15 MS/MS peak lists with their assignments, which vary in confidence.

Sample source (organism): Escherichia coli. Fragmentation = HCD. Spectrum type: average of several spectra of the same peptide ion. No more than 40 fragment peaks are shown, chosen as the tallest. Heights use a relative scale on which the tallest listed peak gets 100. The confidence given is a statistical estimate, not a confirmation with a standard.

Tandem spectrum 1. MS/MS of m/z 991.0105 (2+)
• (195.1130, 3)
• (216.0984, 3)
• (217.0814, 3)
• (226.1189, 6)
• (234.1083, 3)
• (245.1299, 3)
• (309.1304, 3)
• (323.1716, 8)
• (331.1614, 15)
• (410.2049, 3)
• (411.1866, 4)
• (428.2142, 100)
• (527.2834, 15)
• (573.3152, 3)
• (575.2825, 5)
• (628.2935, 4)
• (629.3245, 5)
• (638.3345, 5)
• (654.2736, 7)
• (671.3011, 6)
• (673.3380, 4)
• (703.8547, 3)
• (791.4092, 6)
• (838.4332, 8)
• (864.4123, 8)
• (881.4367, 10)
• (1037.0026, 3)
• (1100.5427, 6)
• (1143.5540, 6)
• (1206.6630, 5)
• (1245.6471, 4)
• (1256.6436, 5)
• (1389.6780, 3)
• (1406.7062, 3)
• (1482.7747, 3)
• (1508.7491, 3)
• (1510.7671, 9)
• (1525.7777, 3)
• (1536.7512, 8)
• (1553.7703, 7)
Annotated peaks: y6 = 791.4092; y9 = 1143.5540; y10 = 1256.6436; b15-17^2 = 838.4332
First choice: APNIESIISHQPLEYNR, probability 60%

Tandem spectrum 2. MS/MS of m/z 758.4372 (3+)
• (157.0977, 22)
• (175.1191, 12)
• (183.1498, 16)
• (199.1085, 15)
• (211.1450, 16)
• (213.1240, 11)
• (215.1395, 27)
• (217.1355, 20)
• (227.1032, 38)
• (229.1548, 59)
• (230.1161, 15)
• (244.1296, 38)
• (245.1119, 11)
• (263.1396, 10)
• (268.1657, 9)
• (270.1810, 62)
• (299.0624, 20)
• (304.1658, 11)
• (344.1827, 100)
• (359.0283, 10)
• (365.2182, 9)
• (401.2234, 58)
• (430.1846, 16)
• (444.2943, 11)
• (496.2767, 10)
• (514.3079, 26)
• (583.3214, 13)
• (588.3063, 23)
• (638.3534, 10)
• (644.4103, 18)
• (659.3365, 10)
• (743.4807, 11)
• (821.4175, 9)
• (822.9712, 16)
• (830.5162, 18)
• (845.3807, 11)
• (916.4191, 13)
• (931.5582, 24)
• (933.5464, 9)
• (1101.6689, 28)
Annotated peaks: y1 = 175.1191; y4 = 444.2943; y6 = 644.4103; y7 = 743.4807; y8 = 830.5162; y9 = 931.5582; y11 = 1101.6689; y10-17^2 = 514.3079
First choice: [+45.9877]-IIMLIPTGTSVGLTSVSLGVIR, probability 90%
Molecular formula: C101H181N25O29S2; Protein match: Phosphate acetyltransferase (pta, P0A9M8); Organism: Escherichia coli

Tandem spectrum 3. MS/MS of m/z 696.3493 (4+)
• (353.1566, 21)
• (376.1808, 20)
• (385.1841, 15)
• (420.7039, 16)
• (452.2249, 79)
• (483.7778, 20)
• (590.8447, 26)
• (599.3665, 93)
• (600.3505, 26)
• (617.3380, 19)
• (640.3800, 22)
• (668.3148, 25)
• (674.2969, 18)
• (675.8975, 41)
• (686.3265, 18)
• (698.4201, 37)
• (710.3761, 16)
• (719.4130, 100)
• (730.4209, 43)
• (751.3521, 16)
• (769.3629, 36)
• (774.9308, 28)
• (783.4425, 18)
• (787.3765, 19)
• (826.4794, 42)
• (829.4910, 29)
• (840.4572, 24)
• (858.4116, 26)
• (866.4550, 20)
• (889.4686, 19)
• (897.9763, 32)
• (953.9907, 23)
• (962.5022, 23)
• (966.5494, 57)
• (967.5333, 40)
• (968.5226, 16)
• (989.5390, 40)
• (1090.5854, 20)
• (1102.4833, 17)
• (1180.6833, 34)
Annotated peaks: y5 = 617.3380; y6 = 730.4209; y7 = 829.4910; y8 = 966.5494; y8^2 = 483.7778; y10 = 1180.6833; y10^2 = 590.8447; y11^2 = 640.3800; y12^2 = 675.8975; y13^2 = 719.4130; y14^2 = 783.4425; b3 = 353.1566; b4 = 452.2249; b6 = 686.3265; b7 = 787.3765; b8 = 858.4116; b10 = 1102.4833; y14-17^2 = 774.9308; y16-18^2 = 889.4686; y17-18^2 = 953.9907; b6-18 = 668.3148; b7-18 = 769.3629; b7-18^2 = 385.1841; b8-18^2 = 420.7039
First choice: HSQVFSTAEDN[+0.9840]QSAVTIHVLQGERK, probability 65%; alternatively HSQVFSTAEDNQ[+0.9840]SAVTIHVLQGERK, probability 30%
Protein match: Chaperone protein DnaK (dnaK, P0A6Y8); Organism: Escherichia coli

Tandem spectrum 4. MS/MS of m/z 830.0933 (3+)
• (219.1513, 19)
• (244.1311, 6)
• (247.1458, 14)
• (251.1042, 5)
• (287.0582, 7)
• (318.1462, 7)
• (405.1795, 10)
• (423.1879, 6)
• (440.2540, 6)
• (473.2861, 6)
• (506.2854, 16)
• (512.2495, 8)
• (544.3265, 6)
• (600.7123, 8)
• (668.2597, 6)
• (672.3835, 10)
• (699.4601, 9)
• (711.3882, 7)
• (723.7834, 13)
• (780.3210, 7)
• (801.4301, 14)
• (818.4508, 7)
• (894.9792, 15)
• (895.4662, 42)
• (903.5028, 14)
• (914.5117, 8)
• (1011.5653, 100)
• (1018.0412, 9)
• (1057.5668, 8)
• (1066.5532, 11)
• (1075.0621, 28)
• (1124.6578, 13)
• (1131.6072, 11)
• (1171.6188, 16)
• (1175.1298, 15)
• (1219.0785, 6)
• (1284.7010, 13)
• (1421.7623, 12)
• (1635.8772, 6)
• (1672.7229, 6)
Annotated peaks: y4 = 473.2861; y5 = 544.3265; y6 = 672.3835; y7 = 801.4301; y8 = 914.5117; y9 = 1011.5653; y9^2 = 506.2854; y10 = 1124.6578; b2 = 247.1458; a2 = 219.1513
First choice: VFFTC[+57.0215]DSHEKLLPLEQAINAR, probability 90%
Molecular formula: C111H174N30O33S

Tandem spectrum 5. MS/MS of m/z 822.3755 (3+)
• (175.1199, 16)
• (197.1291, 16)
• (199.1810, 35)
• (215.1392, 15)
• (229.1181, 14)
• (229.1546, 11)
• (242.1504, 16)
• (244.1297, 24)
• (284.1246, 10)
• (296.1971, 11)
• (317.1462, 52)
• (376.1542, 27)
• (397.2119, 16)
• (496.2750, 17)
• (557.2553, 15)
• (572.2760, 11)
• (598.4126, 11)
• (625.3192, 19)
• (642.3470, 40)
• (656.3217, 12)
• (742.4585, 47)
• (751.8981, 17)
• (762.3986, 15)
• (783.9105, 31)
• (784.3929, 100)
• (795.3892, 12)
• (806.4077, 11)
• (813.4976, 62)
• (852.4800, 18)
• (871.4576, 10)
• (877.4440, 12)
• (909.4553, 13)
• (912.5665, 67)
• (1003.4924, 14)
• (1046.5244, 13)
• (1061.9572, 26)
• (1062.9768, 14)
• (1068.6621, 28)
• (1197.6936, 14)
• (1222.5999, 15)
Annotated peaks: y1 = 175.1199; y7 = 762.3986; y8 = 909.4553; y9 = 1046.5244; y15^2 = 795.3892; a2 = 199.1810
First choice: ILC[+57.0215]C[+57.0215]GNGTSAANAQ[+0.9840]HFAASMINR, probability 35%; alternatively ILC[+57.0215]C[+57.0215]GNGTSAAN[+0.9840]AQHFAASMINR, probability 15%; alternatively ILC[+57.0215]C[+57.0215]GN[+0.9840]GTSAANAQHFAASMINR, probability 10%

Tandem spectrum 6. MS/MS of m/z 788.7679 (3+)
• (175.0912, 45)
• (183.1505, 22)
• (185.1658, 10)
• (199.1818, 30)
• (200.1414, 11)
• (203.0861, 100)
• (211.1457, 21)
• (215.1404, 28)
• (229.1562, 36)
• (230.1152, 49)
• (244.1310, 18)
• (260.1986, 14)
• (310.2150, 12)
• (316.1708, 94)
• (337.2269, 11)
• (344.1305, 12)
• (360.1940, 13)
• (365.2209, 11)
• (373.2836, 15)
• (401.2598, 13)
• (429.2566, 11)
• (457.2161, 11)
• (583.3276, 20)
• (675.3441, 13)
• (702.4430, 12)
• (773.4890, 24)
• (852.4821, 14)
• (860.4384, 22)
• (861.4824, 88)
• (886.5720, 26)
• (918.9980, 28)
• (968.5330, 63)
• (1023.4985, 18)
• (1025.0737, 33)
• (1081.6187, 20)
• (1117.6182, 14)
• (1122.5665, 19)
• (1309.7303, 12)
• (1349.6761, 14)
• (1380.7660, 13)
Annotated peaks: y2 = 260.1986; y3 = 373.2836; y13 = 1309.7303; y17^2 = 861.4824; y18^2 = 918.9980; y19^2 = 968.5330; y20^2 = 1025.0737; y21^2 = 1081.6187; b2 = 203.0861; b3 = 316.1708; b4 = 429.2566; y17-18^2 = 852.4821; a2 = 175.0912; a4 = 401.2598; internal TI = 215.1404; internal ATG = 230.1152; internal GSV = 244.1310; internal DPM = 344.1305; internal DPML = 457.2161
First choice: MALIVDPMLATGGSVIATIDLLK plus a sodium ion in place of a proton (+21.982 Da), site not determined, probability 90%
Protein match: Uracil phosphoribosyltransferase (upp, P0A8F0); Organism: Escherichia coli

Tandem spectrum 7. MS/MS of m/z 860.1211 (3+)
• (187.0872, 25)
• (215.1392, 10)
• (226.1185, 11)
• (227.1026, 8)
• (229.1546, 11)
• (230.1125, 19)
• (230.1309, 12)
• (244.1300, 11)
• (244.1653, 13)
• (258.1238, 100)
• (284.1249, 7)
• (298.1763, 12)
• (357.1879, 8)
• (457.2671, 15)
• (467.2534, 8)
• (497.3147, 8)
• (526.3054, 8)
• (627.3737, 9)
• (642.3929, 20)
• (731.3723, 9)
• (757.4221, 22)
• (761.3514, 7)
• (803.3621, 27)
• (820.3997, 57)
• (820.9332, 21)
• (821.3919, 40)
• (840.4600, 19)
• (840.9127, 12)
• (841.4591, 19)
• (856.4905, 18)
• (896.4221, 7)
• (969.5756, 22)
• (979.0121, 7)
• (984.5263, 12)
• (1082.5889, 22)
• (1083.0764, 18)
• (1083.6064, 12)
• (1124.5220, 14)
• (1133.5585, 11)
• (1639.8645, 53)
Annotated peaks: y2 = 244.1653; y6 = 642.3929; y7 = 757.4221; y8 = 856.4905; y9 = 969.5756; y14 = 1639.8645; y17^2 = 984.5263; y19^2 = 1082.5889; b10-17 = 1133.5585; internal PVT = 298.1763; y19^2 13C = 1083.0764
First choice: AW[+58.0055]VPVTQVPNC[+57.0215]WLLVDGVNKPK, probability 90%
Molecular formula: C119H184N30O32S; Protein match: Xaa-Pro dipeptidase (pepQ, P21165); Organism: Escherichia coli

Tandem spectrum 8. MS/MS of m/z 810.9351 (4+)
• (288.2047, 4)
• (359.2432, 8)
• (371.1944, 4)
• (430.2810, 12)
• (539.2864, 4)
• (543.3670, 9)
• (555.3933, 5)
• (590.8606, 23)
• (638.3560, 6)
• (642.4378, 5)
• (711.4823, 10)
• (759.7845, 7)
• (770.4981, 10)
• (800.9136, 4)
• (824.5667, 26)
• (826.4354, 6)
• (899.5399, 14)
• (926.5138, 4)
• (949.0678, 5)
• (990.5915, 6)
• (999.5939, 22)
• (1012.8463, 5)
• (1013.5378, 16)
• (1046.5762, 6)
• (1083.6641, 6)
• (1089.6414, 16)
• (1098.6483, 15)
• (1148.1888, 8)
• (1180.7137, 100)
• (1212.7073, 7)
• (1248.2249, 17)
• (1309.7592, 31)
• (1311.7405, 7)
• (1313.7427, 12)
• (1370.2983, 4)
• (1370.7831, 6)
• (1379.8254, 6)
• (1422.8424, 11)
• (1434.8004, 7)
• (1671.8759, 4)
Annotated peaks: y2 = 288.2047; y3 = 359.2432; y4 = 430.2810; y5 = 543.3670; y6 = 642.4378; y7 = 770.4981; y8 = 899.5399; y10 = 1083.6641; y11 = 1180.7137; y11^2 = 590.8606; y12 = 1309.7592; y13 = 1422.8424; b16 = 1671.8759; y17-17^2 = 926.5138; internal LEQ = 371.1944; internal PALEQ = 539.2864; internal PALEQV = 638.3560
First choice: PESLEPHIGLTPTVEAM[+15.9949]IEPALEQVLAALR, probability 90%
Molecular formula: C144H238N36O46S; Protein match: Hydrogenase 2 maturation protease (hybD, P37182); Organism: Escherichia coli

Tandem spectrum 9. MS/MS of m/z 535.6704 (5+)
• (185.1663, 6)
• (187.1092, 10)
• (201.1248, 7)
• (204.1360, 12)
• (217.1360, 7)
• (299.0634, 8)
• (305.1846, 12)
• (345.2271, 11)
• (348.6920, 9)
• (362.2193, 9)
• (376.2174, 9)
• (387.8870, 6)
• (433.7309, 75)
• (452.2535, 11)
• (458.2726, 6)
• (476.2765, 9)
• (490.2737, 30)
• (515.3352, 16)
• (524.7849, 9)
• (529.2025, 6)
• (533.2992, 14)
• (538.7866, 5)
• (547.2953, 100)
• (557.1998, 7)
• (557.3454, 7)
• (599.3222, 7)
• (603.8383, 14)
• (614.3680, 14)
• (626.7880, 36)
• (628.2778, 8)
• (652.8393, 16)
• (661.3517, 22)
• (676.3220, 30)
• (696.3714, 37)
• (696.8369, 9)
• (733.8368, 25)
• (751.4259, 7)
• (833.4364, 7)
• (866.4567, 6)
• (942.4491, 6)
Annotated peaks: y2 = 204.1360; y3 = 305.1846; y4 = 452.2535; y5 = 599.3222; y6 = 696.3714; y6^2 = 348.6920; y7 = 833.4364; b4 = 458.2726; b5 = 557.3454; b6 = 614.3680; b7 = 751.4259; b7^2 = 376.2174; b8 = 866.4567; b8^2 = 433.7309; b9^2 = 490.2737; b10^2 = 547.2953; b11^2 = 603.8383; b12^2 = 661.3517; y2-17 = 187.1092; b10-17^2 = 538.7866; b12-17^2 = 652.8393; internal TV = 201.1248
First choice: IRSTVGHDLNLDVCSKCHPFFTGK, probability 99%
Molecular formula: C117H184N34O34S2; Protein match: Large ribosomal subunit protein bL31 (rpmE, P0A7M9); Organism: Escherichia coli

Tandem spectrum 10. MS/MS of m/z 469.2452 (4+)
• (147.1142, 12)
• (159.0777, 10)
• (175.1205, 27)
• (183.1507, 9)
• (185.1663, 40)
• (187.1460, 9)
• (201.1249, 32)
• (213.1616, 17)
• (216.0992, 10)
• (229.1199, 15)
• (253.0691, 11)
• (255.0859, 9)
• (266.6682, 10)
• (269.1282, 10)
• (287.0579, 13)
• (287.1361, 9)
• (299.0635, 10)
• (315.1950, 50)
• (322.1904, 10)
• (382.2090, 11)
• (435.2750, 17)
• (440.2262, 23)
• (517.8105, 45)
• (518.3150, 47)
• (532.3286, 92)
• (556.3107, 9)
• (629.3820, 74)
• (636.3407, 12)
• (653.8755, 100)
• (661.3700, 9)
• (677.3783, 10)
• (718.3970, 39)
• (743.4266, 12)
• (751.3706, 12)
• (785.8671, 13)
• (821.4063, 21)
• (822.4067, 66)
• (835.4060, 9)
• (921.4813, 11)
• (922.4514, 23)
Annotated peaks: y1 = 175.1205; y2 = 322.1904; y3 = 435.2750; y4 = 532.3286; y4^2 = 266.6682; y5 = 629.3820; y5^2 = 315.1950; y6 = 743.4266; b4 = 287.1361; b4-18 = 269.1282; b5-18 = 382.2090; internal GGT = 216.0992
First choice: AGGTLVC[+57.0215]NKTENPPLFR, probability 90%
Molecular formula: C81H132N24O25S; Protein match: Lysine-sensitive aspartokinase 3 (lysC, P08660); Organism: Escherichia coli

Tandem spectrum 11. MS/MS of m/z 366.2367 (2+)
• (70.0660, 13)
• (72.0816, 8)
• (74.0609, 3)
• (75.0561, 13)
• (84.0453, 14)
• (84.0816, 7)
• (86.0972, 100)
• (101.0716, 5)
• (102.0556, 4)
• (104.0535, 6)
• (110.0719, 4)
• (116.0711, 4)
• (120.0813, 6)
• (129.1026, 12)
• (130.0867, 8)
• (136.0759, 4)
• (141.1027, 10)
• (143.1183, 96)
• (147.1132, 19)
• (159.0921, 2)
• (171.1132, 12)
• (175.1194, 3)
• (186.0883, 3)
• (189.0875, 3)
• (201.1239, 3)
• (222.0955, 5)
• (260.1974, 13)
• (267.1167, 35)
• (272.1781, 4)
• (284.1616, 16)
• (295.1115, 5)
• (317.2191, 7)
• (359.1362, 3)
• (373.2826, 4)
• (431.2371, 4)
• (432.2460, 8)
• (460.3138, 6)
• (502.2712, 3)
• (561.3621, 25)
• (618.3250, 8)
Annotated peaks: y1 = 147.1132; y2 = 260.1974; y3 = 373.2826; y4 = 460.3138; y5 = 561.3621; b2 = 171.1132; y1-18 = 129.1026; y1-17 = 130.0867; y5-18^2 = 272.1781; a2 = 143.1183; internal TS = 189.0875; internal SL = 201.1239; imm(T) = 74.0609; imm(K-17) = 84.0816; imm(L/I) = 86.0972
First choice: GITSLIK, probability 99%
Molecular formula: C33H62N8O10

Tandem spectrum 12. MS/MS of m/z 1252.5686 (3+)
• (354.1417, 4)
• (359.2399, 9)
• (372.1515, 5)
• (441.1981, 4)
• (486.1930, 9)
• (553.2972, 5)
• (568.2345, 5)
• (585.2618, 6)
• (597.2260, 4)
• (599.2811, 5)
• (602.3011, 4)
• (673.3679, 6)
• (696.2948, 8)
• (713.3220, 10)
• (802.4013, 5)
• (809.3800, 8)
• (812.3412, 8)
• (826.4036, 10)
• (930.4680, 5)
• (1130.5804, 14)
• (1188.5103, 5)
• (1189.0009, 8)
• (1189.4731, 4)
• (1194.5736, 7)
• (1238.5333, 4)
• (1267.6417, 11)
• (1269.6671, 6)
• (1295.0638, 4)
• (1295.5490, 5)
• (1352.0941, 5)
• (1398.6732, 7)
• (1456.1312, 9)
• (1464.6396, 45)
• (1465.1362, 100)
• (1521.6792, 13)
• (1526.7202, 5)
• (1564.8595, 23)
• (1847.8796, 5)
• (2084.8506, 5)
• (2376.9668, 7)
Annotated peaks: y3 = 359.2399; y6 = 673.3679; y7 = 802.4013; y8 = 930.4680; y10 = 1130.5804; y11 = 1267.6417; b3 = 372.1515; b4 = 486.1930; b3-18 = 354.1417; b5-17 = 597.2260
First choice: QDQNQIPELNVYQC[+57.0215]GTY[+162.0528]QM[+15.9949]HSLQEAQDIAR, probability 55%; alternatively QDQNQIP[+15.9949]ELNVYQC[+57.0215]GTY[+162.0528]QMHSLQEAQDIAR, probability 30%
Protein match: S-ribosylhomocysteine lyase (luxS, P45578); Organism: Escherichia coli

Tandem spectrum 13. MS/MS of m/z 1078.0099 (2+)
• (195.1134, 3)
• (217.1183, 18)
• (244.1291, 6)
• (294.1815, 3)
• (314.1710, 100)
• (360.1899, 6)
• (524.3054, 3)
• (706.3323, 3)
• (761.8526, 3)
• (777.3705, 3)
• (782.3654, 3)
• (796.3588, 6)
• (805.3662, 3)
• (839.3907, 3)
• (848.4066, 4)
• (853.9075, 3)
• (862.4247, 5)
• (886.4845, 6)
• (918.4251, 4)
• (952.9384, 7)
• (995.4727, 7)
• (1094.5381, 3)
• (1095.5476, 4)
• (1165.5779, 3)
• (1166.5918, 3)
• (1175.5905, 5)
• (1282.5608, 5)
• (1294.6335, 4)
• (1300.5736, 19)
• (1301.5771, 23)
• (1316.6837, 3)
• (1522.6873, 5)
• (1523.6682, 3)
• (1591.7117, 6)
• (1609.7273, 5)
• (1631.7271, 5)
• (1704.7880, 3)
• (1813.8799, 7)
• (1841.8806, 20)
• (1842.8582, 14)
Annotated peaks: y8 = 706.3323; y9 = 777.3705; y10 = 848.4066; y11 = 995.4727; y12 = 1094.5381; y13 = 1165.5779; y19 = 1841.8806; y12 13C = 1095.5476; y13 13C = 1166.5918; y19 13C = 1842.8582
First choice: [+226.0776]-SGVQTYQAVFAAGDGTASAK, probability 90%
Molecular formula: C93H143N25O32S

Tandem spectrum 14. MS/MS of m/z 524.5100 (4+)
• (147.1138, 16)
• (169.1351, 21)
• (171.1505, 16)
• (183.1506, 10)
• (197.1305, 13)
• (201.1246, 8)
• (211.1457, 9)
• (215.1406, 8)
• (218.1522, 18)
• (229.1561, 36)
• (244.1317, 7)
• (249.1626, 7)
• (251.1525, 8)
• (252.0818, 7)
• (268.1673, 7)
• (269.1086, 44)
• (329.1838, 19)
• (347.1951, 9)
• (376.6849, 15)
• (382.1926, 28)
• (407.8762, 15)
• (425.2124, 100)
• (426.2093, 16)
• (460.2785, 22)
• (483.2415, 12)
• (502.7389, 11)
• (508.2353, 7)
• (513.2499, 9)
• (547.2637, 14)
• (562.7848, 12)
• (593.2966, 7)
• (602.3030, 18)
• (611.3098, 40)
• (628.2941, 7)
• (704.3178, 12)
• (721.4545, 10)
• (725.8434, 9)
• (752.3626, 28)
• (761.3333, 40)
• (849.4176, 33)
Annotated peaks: y1 = 147.1138; y2 = 218.1522; y3 = 347.1951; y4 = 460.2785; y9^2 = 513.2499; y10^2 = 562.7848; y11^2 = 611.3098; b2 = 269.1086; b3 = 382.1926; b4 = 483.2415; b6 = 761.3333; b12^2 = 704.3178; y2-17 = 201.1246; y3-18 = 329.1838; y11-18^2 = 602.3030; b5-18 = 628.2941; internal PV-28 = 169.1351; internal LP-28 = 183.1506; internal PV = 197.1305; internal LP = 211.1457; internal IT = 215.1406; internal HI = 251.1525; internal PVA = 268.1673
First choice: MHITYDLPVAIDDIIEAK + a potassium ion in place of a proton (+37.956 Da) (site open), probability 99%
Protein match: L-threonine dehydratase catabolic TdcB (tdcB, P0AGF6); Organism: Escherichia coli

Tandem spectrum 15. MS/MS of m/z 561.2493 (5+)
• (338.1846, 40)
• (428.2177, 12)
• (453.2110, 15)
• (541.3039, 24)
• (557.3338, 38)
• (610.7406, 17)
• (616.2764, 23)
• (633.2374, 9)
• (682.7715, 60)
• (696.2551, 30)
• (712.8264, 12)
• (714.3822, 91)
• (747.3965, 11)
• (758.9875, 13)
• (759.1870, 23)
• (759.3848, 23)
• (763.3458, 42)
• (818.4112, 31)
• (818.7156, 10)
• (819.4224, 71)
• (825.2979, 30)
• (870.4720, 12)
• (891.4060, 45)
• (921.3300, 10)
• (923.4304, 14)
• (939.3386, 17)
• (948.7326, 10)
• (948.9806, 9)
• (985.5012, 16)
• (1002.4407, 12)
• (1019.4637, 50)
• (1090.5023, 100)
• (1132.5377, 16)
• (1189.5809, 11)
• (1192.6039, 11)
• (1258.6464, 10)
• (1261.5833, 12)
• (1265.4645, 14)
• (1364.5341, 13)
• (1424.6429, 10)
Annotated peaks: y2 = 338.1846; y3 = 453.2110; y4 = 616.2764; y5 = 763.3458; y6 = 891.4060; y7 = 1019.4637; y8 = 1090.5023; y9 = 1189.5809; y7-17 = 1002.4407
First choice: DNGTRSGPC[+57.0215]VEGGPDNVAQQFYDYR, probability 90%
Molecular formula: C117H172N36O43S; Protein match: Uncharacterized lipoprotein YbjP (ybjP, P75818); Organism: Escherichia coli